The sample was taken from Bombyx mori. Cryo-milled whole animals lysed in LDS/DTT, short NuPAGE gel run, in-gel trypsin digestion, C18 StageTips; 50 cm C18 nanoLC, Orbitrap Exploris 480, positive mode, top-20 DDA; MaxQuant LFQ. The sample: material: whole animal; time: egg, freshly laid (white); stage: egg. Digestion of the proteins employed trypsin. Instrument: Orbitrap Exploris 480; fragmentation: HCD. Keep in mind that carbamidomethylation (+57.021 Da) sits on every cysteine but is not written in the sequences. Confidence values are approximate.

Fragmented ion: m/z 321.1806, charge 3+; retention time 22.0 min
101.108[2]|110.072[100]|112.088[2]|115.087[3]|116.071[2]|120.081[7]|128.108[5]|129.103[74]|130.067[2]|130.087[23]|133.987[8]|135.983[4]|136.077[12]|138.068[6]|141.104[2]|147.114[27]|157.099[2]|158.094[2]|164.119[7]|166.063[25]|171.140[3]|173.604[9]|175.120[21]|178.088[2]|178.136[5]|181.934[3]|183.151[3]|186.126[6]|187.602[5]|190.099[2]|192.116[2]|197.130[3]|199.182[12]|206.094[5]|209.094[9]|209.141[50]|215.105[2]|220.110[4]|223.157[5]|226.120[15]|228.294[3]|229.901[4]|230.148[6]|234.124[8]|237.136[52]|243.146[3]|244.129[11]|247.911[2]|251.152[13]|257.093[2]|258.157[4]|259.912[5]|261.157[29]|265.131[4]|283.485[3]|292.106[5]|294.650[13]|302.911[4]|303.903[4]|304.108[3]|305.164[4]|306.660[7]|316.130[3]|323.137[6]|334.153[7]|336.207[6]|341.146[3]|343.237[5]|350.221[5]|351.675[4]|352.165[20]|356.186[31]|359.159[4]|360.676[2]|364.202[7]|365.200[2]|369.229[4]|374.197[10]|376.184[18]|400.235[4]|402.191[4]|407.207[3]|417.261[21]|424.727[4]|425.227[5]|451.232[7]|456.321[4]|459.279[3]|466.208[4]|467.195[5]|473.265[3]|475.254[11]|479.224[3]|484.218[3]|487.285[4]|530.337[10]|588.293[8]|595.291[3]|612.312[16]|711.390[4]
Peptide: IHVHVDNK (0.99)
Modified residues: none
Monoisotopic mass: 960.5141 Da
Mass error: +6.1 ppm
Cleavages seen: 7 of 7
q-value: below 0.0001
Protein's organism: Bombyx mori
Neutral mass: 960.520 Da
Peak labels: [(147.114, "y1+"), (261.157, "y2+"), (376.184, "y3+"), (475.254, "y4+"), (612.312, "y5+"), (306.660, "y5++"), (711.390, "y6+"), (424.727, "y7++"), (283.485, "y7+++"), (251.152, "b2+"), (350.221, "b3+"), (487.285, "b4+"), (129.103, "y1-H2O+"), (130.087, "y1-NH3+"), (243.146, "y2-H2O+"), (244.129, "y2-NH3+"), (359.159, "y3-NH3+"), (595.291, "y5-NH3+"), (223.157, "a2+"), (336.207, "int. VHV"), (352.165, "int. HVD"), (374.197, "int. HVH"), (451.232, "int. VHVD"), (466.208, "int. HVDN"), (473.265, "int. HVHV"), (101.108, "imm. K"), (110.072, "imm. H"), (425.227, "y7++ M+1")]